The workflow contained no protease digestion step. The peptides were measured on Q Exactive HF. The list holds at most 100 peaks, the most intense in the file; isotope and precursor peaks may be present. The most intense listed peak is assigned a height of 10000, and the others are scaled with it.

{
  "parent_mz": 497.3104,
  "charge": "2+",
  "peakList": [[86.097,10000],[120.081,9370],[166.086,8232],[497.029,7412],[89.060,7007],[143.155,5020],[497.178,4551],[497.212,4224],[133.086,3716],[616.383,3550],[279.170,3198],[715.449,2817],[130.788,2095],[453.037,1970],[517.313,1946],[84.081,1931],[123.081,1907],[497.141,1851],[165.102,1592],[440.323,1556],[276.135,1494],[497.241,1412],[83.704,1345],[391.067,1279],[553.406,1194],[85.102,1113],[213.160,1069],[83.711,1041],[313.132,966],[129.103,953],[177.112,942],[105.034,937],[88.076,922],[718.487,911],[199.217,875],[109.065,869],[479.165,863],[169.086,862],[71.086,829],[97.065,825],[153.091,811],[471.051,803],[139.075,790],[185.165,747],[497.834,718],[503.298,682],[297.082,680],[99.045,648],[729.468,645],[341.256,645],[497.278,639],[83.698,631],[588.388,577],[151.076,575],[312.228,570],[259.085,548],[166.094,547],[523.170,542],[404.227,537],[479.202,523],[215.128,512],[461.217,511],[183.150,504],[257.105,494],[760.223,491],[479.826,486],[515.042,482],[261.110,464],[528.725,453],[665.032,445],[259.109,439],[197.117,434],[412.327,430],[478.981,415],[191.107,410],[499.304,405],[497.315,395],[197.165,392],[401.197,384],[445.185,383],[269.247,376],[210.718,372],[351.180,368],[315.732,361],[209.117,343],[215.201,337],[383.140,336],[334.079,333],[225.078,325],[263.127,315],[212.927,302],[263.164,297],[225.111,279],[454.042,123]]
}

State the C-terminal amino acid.
F, that is, phenylalanine.

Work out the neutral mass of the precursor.
The calculation (m/z − 1.00728) × 2 returns 992.606 Da.

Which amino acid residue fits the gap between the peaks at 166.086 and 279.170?
A residue mass of 113.084, that of leucine or isoleucine (L/I), matches the observed gap of 113.084.

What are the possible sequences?
FQKIVVLF 99%

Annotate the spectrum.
[(84.081, "K-NH3 immonium"), (86.097, "L/I immonium"), (120.081, "F immonium"), (166.086, "y1"), (259.109, "b2-NH3"), (276.135, "b2"), (279.170, "y2"), (312.228, "internal IVV"), (341.256, "internal KIV"), (404.227, "b3"), (440.323, "internal KIVV"), (499.304, "b4-H2O"), (517.313, "b4"), (588.388, "a5"), (616.383, "b5"), (715.449, "b6"), (718.487, "y6")]

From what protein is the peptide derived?
eIF5-mimic protein 1 (BZW2, Q9Y6E2), residues 360 to 367; it is shared, with other genes numbering 1.

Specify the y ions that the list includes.
y1, y2 and y6.

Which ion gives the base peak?
The ion at m/z 86.097 is L/I immonium, corresponding to the immonium ion of leucine or isoleucine.